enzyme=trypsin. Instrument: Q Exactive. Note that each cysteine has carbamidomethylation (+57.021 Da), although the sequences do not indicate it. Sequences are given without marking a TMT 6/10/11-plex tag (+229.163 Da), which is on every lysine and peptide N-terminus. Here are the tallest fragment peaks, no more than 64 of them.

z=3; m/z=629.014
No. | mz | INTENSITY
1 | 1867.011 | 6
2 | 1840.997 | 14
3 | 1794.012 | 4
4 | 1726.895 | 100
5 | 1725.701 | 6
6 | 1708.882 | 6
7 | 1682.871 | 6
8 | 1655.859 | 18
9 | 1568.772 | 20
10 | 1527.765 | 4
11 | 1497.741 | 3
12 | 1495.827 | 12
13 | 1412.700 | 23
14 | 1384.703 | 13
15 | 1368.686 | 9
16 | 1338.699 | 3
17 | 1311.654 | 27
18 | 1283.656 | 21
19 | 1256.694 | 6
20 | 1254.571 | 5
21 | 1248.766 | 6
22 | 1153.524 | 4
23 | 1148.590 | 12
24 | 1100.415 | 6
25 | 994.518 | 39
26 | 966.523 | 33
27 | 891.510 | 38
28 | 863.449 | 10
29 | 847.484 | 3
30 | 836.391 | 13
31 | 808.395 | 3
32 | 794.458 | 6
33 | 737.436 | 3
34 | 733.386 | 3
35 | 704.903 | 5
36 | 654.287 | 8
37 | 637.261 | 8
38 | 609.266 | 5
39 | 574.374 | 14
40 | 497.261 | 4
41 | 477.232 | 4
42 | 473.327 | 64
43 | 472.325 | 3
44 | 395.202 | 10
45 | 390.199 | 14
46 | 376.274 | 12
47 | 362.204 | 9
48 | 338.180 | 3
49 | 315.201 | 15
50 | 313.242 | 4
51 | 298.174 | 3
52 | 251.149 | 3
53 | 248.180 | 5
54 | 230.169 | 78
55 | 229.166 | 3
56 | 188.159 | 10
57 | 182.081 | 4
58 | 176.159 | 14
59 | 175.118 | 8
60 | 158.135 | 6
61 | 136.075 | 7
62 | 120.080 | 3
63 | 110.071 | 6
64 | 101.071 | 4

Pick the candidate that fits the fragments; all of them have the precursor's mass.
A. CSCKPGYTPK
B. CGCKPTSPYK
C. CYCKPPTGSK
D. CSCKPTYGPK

Choice A, CSCKPGYTPK. In terms of matched b and y ions, the counts are 16 for A, 3 for B, 3 for C and 12 for D.

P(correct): 99%
Matched peaks:
- 230.169: cleaved tag
- 473.327: y2
- 994.518: b4
- 891.510: y6
- 966.523: a4
- 1311.654: b7
- 1412.700: b8
- 1283.656: a7
- 574.374: y3
- 390.199: b1
- 1384.703: a8
- 1495.827: y9
- 1148.590: b6
- 376.274: y1
- 362.204: a1
- 637.261: b3
- 136.075: Y immonium
- 794.458: y5
- 1248.766: y7
- 609.266: a3
- 704.903: y8++
- 477.232: b2
- 737.436: y4